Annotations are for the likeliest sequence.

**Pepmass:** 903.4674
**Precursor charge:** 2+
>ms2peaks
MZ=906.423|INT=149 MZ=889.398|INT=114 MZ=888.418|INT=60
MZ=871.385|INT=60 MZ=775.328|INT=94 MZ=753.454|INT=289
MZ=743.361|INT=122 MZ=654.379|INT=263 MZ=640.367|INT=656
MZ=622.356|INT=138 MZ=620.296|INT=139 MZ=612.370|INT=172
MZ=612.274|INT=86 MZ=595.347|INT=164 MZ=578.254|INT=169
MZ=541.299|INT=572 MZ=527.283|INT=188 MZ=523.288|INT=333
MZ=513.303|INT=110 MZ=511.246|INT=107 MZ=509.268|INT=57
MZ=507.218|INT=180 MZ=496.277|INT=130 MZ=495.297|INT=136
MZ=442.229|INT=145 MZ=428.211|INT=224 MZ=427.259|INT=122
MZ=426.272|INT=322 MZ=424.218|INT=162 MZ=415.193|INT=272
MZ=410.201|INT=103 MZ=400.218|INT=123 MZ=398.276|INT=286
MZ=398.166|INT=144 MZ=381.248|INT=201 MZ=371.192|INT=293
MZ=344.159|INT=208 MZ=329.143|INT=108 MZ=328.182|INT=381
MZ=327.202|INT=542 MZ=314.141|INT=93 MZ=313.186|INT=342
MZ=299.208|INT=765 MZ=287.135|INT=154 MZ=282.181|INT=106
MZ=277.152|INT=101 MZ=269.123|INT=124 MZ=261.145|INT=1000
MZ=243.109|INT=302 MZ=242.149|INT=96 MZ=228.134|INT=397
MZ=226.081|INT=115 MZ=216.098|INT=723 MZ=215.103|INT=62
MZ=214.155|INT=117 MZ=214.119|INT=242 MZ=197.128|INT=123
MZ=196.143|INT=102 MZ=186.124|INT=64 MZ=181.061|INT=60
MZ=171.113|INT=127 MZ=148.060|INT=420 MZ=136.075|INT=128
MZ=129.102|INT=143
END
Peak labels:
- y1+ +E, 148.060
- y2+ +L, 261.145
- b2+ +LG, 171.113
- b3+ +G, 228.134
- b4+ +V, 327.202
- b5+ +V, 426.272
- b6+ +D, 541.299
- b7+ +V, 640.367
- b8+ +L, 753.454
- y3-H2O+, 371.192
- b6-H2O+, 523.288
- b7-H2O+, 622.356
- a4+, 299.208
- a5+, 398.276
- a6+, 513.303
- a7+, 612.370
- internal GGV, 214.119
- internal QAS-H2O, 269.123
- internal QAS, 287.135
- internal GGVV, 313.186
- internal TNQ, 344.159
- internal ASQL, 400.218
- internal TNQA, 415.193
- internal YTNQ, 507.218
- imm Y, 136.075
Peptide call: LGGVVDVLYTNQASQLE
Confidence in the match: 99%
Other contenders: n/a
PTMs: none; Elemental formula: C79H128N20O28; Calculated mass: 1804.9207 Da; Precursor mass error: -0.2 ppm; Bond coverage: 9 of 16; Source protein: PCI domain-containing protein (BJF96_g430, A0A2J8CGU5); Measured neutral mass: 1804.920 Da

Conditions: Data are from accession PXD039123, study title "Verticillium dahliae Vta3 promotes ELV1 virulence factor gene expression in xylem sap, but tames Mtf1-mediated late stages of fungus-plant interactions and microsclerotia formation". The sample originates from Verticillium dahliae JR2. Sample details: strain: JR2; material: mycelium; medium: potato dextrose medium; time: 5 days growth; extract: GFP-Trap pull-down eluate. Protease for the digest: trypsin. Run on Q Exactive HF. The software merged each recognised isotope cluster into one peak at charge 1.